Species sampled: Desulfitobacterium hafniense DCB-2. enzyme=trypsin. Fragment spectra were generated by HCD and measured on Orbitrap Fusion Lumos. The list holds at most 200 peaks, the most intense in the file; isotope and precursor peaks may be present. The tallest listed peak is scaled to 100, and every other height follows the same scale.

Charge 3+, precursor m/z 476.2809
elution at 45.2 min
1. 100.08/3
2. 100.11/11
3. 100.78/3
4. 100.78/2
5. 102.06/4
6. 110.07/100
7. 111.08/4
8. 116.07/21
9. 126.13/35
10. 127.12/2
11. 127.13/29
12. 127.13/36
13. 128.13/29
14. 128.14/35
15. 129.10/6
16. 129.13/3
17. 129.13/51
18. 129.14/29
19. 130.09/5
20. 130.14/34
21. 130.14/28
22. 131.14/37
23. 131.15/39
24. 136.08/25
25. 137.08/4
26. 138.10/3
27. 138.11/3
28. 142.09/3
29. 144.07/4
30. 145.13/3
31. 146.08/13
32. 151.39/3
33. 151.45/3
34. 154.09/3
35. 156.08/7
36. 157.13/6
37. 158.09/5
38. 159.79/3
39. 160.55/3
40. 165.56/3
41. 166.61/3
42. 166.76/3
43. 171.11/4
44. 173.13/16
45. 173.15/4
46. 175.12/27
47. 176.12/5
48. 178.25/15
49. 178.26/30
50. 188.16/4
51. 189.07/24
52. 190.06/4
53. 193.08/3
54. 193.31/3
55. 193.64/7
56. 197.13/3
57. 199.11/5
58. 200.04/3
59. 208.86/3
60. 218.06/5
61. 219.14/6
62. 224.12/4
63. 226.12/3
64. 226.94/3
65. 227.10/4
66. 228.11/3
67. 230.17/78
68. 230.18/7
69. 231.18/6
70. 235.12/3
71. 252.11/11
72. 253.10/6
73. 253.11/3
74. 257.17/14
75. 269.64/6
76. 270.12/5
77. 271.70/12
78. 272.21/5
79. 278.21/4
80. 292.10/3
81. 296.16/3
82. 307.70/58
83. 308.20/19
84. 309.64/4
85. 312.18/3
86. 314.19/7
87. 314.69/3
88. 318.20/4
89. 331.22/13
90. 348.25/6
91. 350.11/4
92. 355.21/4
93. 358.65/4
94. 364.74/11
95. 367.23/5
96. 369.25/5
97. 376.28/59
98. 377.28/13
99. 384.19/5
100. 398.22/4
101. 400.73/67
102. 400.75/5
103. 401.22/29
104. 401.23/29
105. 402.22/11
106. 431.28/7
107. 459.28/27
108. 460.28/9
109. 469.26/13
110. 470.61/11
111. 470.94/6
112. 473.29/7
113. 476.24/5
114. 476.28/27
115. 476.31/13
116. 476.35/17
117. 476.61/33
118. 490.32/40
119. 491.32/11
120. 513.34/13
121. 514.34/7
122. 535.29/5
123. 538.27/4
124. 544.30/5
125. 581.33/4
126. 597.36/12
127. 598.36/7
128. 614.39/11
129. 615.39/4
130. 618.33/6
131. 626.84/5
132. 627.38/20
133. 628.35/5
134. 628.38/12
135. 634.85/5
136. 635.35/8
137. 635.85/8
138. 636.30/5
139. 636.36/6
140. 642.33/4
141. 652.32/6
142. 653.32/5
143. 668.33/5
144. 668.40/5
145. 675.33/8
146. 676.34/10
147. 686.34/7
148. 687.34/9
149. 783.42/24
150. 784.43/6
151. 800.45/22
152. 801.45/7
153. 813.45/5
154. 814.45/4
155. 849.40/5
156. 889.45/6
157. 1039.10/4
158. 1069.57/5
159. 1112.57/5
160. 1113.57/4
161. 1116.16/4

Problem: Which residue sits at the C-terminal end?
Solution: Lysine, i.e. K.

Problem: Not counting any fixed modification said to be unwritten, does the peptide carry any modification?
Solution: Yes, the peptide carries a TMT 6/10/11-plex tag on the N-terminus and a TMT 6/10/11-plex tag on K8.

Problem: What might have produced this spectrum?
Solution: (+229.16)-RLDADHNK(+229.16)
Posterior probability: 0.95
Other candidates: none close

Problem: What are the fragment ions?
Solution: imm. H = 110.07, imm. H 13C = 111.08, reporter ion = 126.13, reporter ion = 127.12, reporter ion = 127.13, reporter ion = 127.13, reporter ion = 128.13, reporter ion = 128.14, reporter ion = 129.13, reporter ion = 129.13, reporter ion = 129.14, reporter ion = 130.14, reporter ion = 130.14, reporter ion = 131.14, reporter ion = 131.15, b1++ = 193.64, int. HN-CO = 224.12, cleaved tag = 230.17, cleaved tag 13C = 231.18, int. HN = 252.11, int. DH = 253.10, int. HN 13C = 253.11, b3++ = 307.70, b3++ 13C = 308.20, y3++ = 314.19, y3++ 13C = 314.69, y1 = 376.28, y1 13C = 377.28, y5-H2O++ = 398.22, b5++ = 400.73, b5++ 13C = 401.23, b6++ = 469.26, precursor-NH3+++ = 470.61, precursor-NH3+++ 13C = 470.94, y2-NH3 = 473.29, precursor+++ = 476.28, precursor+++ 13C = 476.61, y2 = 490.32, y2 13C = 491.32, b3-NH3 = 597.36, b3-NH3 13C = 598.36, b3 = 614.39, b3 13C = 615.39, y3 = 627.38, y3 13C = 628.38, b4-NH3 = 668.40, b5-NH3 = 783.42, b5-NH3 13C = 784.43, b5 = 800.45, b5 13C = 801.45, y5 = 813.45, y5 13C = 814.45

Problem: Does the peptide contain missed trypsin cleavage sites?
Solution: The sequence shows 1: after R1.